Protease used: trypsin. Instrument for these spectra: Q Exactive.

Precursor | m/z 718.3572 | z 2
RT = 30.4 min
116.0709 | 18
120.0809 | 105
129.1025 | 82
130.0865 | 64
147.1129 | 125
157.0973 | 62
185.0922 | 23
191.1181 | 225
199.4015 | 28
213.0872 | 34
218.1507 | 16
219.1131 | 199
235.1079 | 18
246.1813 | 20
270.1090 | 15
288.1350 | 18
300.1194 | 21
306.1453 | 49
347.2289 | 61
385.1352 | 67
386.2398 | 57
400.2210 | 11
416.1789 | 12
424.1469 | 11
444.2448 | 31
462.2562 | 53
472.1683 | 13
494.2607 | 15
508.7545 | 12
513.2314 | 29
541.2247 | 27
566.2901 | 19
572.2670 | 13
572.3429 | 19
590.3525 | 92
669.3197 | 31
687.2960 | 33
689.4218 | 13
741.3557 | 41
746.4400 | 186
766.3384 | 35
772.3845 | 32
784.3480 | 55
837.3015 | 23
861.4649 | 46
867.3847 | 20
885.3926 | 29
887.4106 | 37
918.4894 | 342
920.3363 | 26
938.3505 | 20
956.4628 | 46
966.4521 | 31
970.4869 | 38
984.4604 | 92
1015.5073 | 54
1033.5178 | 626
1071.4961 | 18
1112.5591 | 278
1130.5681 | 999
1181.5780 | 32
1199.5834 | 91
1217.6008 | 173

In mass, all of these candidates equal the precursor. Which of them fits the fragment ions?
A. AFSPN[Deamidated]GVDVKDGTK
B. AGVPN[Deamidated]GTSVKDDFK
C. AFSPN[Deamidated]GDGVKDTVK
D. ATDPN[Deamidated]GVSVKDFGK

It's C: AFSPN[Deamidated]GDGVKDTVK. Match counts for b and y ions: 9 for A, 1 for B, 14 for C and 2 for D.

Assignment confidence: 99%
Fragment ions: y1 147.1129; y2 246.1813; y3 347.2289; y4 462.2562; y5 590.3525; y6 689.4218; y7 746.4400; y8 861.4649; y9 918.4894; y10 1033.5178; y11 1130.5681; y12 1217.6008; b2 219.1131; b3 306.1453; y1-H2O 129.1025; y1-NH3 130.0865; y4-H2O 444.2448; y5-H2O 572.3429; y10-H2O 1015.5073; y11-H2O 1112.5591; y12-H2O 1199.5834; b3-H2O 288.1350; a2 191.1181; internal GV 157.0973; internal SP 185.0922; internal PN[Deamidated] 213.0872; internal FS 235.1079; internal PN[Deamidated]G 270.1090; internal SPN[Deamidated] 300.1194; internal PN[Deamidated]GD 385.1352; internal DGVK 400.2210; internal PN[Deamidated]GDGV 541.2247; immonium F 120.0809